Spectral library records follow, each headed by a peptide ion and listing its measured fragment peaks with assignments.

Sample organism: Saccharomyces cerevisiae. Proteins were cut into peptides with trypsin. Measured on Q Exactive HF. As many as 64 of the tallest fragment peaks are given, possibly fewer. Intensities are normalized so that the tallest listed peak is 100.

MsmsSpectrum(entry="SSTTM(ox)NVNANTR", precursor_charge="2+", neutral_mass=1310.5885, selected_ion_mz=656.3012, mz_array=np.array([101.071, 102.055, 110.071, 112.087, 113.071, 125.071, 129.066, 129.102, 130.086, 136.076, 147.077, 147.113, 157.097, 158.093, 167.082, 169.097, 175.072, 175.119, 185.091, 203.103, 210.112, 212.103, 214.053, 225.099, 226.118, 240.097, 244.167, 245.126, 249.090, 258.108, 262.086, 272.172, 276.168, 295.129, 301.187, 341.145, 352.697, 359.157, 390.208, 394.195, 418.242, 461.248, 464.734, 469.279, 481.229, 558.266, 575.289, 585.274, 591.326, 595.303, 597.302, 619.310, 620.305, 637.329, 638.321, 674.357, 771.369, 788.401, 799.377, 871.438, 935.435, 972.484, 1036.476, 1073.535]), intensity_array=np.array([4, 10, 38, 12, 4, 5, 13, 38, 11, 9, 12, 14, 11, 10, 9, 11, 11, 62, 22, 4, 30, 5, 8, 12, 7, 15, 8, 4, 4, 22, 10, 4, 11, 16, 27, 10, 4, 12, 16, 17, 4, 20, 4, 14, 4, 10, 100, 4, 23, 4, 4, 4, 4, 16, 19, 38, 10, 74, 4, 38, 19, 23, 9, 5]), label=["", "", "", "immonium R-NH3", "", "", "", "", "", "", "a2", "", "", "y1-NH3", "", "", "b2", "y1", "int(TT-H2O)", "int(TT)", "", "", "", "", "", "", "", "", "int(TM(ox))", "b3-H2O", "int(M(ox)N)", "", "y2", "", "", "", "", "b4-H2O", "y3", "", "", "y4", "", "", "", "y5-NH3", "y5", "", "", "", "", "", "", "", "", "y6", "y7-NH3", "y7", "", "y8-CH4SO", "y8", "y9-CH4SO", "y9", "y10-CH4SO"])
Chance of being right: 0.99

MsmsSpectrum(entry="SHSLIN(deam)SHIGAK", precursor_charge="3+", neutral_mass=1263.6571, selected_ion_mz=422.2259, mz_array=np.array([102.055, 104.053, 110.071, 112.087, 114.091, 120.081, 125.071, 128.071, 129.102, 130.086, 136.076, 143.118, 147.113, 166.061, 167.093, 171.113, 173.128, 175.119, 183.149, 185.164, 195.088, 197.104, 199.107, 199.180, 201.123, 207.087, 208.072, 208.652, 225.098, 227.120, 227.175, 237.608, 244.165, 249.159, 251.148, 252.109, 260.197, 263.160, 264.169, 275.172, 284.172, 294.145, 303.213, 306.676, 312.129, 340.124, 341.625, 388.255, 393.213, 406.210, 407.203, 416.299, 419.166, 425.213, 427.228, 445.243, 453.208, 545.341, 550.208, 556.273, 591.362, 632.296, 727.373, 840.464]), intensity_array=np.array([22, 7, 100, 7, 27, 28, 6, 24, 86, 47, 41, 9, 48, 7, 6, 12, 34, 42, 7, 27, 6, 9, 7, 9, 13, 8, 13, 15, 48, 10, 15, 14, 12, 26, 6, 9, 6, 6, 6, 12, 9, 25, 14, 8, 9, 8, 8, 12, 9, 7, 7, 15, 17, 10, 7, 14, 6, 12, 12, 6, 26, 16, 12, 7]), label=["", "", "immonium H", "", "", "", "", "", "y1-H2O", "y1-NH3", "", "", "y1", "", "", "", "", "", "", "", "", "a2", "", "", "y2-NH3", "b2-H2O", "", "", "b2", "", "", "", "", "", "", "", "", "y5^2", "", "y3", "", "", "", "y6^2", "b3", "int(N(deam)SH)", "", "y4", "y11^3", "", "b4-H2O", "", "", "b4", "", "", "int(IN(deam)SH)", "", "", "", "", "", "y7", "y8"])
Chance of being right: 0.99

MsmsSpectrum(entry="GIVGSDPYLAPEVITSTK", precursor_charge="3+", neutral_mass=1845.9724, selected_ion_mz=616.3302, mz_array=np.array([128.107, 129.102, 136.075, 143.117, 147.113, 171.112, 175.086, 175.118, 199.107, 222.789, 223.179, 227.102, 233.127, 245.281, 251.174, 261.124, 284.194, 289.161, 326.168, 338.206, 347.227, 374.205, 436.236, 437.748, 527.748, 529.257, 549.325, 595.602, 597.394, 598.398, 630.289, 638.238, 648.391, 656.668, 747.840, 777.426, 789.385, 874.481, 875.497, 945.513, 1679.658]), intensity_array=np.array([16, 23, 70, 90, 25, 53, 15, 24, 17, 10, 18, 18, 24, 10, 57, 41, 11, 21, 44, 18, 51, 42, 36, 59, 10, 13, 25, 11, 81, 82, 11, 13, 48, 14, 11, 13, 14, 100, 44, 21, 12]), label=["", "y1-H2O", "immonium Y", "a2", "y1", "b2", "", "", "int(PE-CO)", "", "", "int(PE)", "int(PY-CO)", "", "", "int(PY)", "", "", "int(PEV)", "", "", "int(PYL)", "y4", "y8^2", "", "b6", "y5", "", "", "", "", "", "y6", "", "", "y7", "b8", "y8", "", "y9", ""])
Chance of being right: 0.99

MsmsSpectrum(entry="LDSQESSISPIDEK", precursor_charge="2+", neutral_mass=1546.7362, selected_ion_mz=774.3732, mz_array=np.array([110.071, 129.102, 130.086, 136.076, 147.113, 173.128, 175.071, 175.119, 181.060, 183.113, 183.148, 185.092, 198.087, 199.071, 201.123, 203.066, 211.143, 216.097, 226.118, 229.118, 240.098, 241.081, 242.113, 258.108, 258.144, 270.145, 276.155, 298.139, 298.176, 310.103, 313.113, 315.166, 316.148, 326.170, 327.129, 328.112, 331.124, 333.176, 345.139, 381.175, 391.182, 397.133, 413.203, 426.195, 432.176, 444.203, 455.215, 460.167, 473.225, 504.274, 510.221, 542.243, 573.247, 583.310, 601.318, 670.339, 688.350, 801.436, 888.467, 957.488, 975.498, 1086.530, 1104.541, 1215.580]), intensity_array=np.array([6, 23, 13, 5, 25, 6, 5, 7, 9, 13, 8, 7, 13, 8, 27, 8, 8, 45, 10, 50, 5, 8, 5, 13, 24, 6, 28, 8, 5, 5, 10, 16, 9, 26, 8, 8, 7, 7, 17, 5, 43, 6, 21, 9, 5, 5, 15, 8, 5, 5, 5, 11, 6, 11, 100, 8, 77, 18, 25, 5, 52, 9, 28, 5]), label=["", "y1-H2O", "y1-NH3", "", "y1", "", "int(SS)", "", "", "", "int(PI-CO)", "int(SP)", "int(SQ-H2O)", "", "a2", "int(DS)", "int(PI)", "int(SQ)", "", "b2", "int(QE-H2O)", "", "", "int(QE)", "y2-H2O", "", "y2", "b3-H2O", "int(ISP)", "", "int(DSQ-H2O)", "", "b3", "int(PID)", "int(SQE-H2O)", "", "int(DSQ)", "", "int(SQE)", "", "y3", "", "int(SPID)", "b4-H2O", "", "", "int(PIDE)", "int(DSQE)", "", "", "", "", "b5", "y5-H2O", "y5", "y6-H2O", "y6", "y7", "y8", "y9-H2O", "y9", "y10-H2O", "y10", "y11-NH3"])
Chance of being right: 0.99